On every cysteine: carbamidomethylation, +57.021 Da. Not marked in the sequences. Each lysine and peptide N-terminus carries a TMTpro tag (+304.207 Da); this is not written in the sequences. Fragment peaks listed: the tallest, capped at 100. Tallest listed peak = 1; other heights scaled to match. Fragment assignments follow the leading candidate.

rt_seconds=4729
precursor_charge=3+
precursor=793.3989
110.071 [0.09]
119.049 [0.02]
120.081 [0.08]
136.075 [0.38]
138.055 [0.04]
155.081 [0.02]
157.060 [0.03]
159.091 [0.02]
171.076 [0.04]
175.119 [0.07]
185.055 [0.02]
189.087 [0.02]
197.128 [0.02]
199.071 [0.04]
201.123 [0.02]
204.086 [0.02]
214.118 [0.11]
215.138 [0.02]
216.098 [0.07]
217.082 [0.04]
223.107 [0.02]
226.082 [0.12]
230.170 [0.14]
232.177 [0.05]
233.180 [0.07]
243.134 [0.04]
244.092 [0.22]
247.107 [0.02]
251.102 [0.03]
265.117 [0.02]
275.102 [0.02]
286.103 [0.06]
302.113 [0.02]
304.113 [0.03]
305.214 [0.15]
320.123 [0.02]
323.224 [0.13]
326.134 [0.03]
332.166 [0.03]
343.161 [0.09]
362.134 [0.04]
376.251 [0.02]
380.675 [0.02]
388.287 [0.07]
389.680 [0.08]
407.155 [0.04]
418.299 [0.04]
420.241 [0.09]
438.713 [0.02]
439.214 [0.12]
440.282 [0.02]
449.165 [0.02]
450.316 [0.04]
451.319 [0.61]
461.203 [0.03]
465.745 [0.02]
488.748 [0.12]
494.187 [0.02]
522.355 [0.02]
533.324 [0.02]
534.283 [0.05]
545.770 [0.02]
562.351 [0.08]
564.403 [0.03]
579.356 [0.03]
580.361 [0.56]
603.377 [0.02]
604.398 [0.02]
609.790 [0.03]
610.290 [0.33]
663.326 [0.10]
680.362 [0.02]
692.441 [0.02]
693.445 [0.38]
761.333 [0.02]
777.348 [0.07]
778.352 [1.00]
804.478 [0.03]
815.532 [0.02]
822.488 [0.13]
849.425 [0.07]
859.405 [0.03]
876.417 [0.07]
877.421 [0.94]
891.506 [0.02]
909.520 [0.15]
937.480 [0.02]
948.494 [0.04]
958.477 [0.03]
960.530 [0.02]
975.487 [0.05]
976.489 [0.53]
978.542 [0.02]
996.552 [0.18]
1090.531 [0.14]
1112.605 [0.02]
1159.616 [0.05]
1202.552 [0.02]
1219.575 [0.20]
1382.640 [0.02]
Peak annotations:
  136.075 Y immonium
  189.087 internal SE-CO
  199.071 internal SE-H2O
  214.118 internal VN
  215.138 internal EL-CO
  216.098 internal NE-CO
  217.082 internal SE
  223.107 internal YS-CO
  226.082 internal NE-H2O
  243.134 internal EL
  244.092 internal NE
  251.102 internal YS
  286.103 internal SSE-H2O
  304.113 internal SSE
  305.214 intact tag
  343.161 internal VNE
  407.155 internal NEY
  420.241 b1
  451.319 y1
  494.187 internal NEYS
  534.283 b2
  562.351 y2-H2O
  580.361 y2
  663.326 b3
  693.445 y3
  761.333 b4-NH3
  778.352 b4
  804.478 y4-H2O
  822.488 y4
  849.425 y12-H2O^2
  859.405 b5-H2O
  877.421 b5
  891.506 y5-H2O
  909.520 y5
  948.494 a6
  958.477 b6-H2O
  976.489 b6
  978.542 y6-H2O
  996.552 y6
  1090.531 b7
  1159.616 y7
  1202.552 b8-NH3
  1219.575 b8
  1382.640 b9
Leading candidate: DNEN[Deamidated]VVNEYSSELEK (confidence 99%)
Precursor error: -1.4 ppm
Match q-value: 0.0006
Source protein: Fibrinogen beta chain (FGB, P02675)
Position in protein: 164-178
Species: Homo sapiens
Order taken from the database: none

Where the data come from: The sample derives from Homo sapiens. Proteolysis: trypsin. Instrument used: Orbitrap Exploris 480. Fragmentation used: HCD.